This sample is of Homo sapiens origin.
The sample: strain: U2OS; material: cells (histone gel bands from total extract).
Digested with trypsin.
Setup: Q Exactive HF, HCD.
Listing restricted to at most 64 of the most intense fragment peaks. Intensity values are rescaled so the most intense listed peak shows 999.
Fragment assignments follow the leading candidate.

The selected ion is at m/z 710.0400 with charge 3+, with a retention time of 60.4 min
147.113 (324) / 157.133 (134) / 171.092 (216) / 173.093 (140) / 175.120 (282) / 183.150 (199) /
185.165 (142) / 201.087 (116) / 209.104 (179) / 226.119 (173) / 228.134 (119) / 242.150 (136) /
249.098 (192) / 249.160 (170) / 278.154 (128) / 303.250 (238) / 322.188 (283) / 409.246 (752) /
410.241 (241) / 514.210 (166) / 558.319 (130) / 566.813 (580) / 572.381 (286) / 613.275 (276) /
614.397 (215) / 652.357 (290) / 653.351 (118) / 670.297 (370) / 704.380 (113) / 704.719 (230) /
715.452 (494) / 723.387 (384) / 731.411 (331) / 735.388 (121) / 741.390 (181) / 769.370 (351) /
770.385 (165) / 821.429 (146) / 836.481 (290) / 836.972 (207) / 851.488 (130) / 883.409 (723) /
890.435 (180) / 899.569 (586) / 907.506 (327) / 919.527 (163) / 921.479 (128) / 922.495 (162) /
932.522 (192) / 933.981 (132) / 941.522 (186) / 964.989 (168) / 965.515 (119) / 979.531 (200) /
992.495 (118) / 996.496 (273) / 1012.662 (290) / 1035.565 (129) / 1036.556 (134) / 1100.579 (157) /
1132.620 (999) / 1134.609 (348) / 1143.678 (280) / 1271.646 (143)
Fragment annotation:
147.113,y1 +K
278.154,y2 +M
652.357,y6
723.387,y7 +A
907.506,y8 +K[+56.0262]
1035.565,y9 +Q
1132.620,y10 +P
566.813,y10++
209.104,b2 +AH
514.210,b5 +SSM
613.275,b6 +V
670.297,b7 +G
769.370,b8 +V
883.409,b9 +N
996.496,b10 +L
410.241,int PQK[+56.0262]
Candidate sequences:
- AHSSMVGVNLPQK[+56.0262]AGGFLMK, 0.90
Molecular formula: C94H154N26O26S2
Theoretical neutral mass: 2127.0969 Da
Intensity explained: 36%
Source protein: Phosphoglycerate kinase 1 (PGK1, P00558)
Measured neutral mass: 2127.098 Da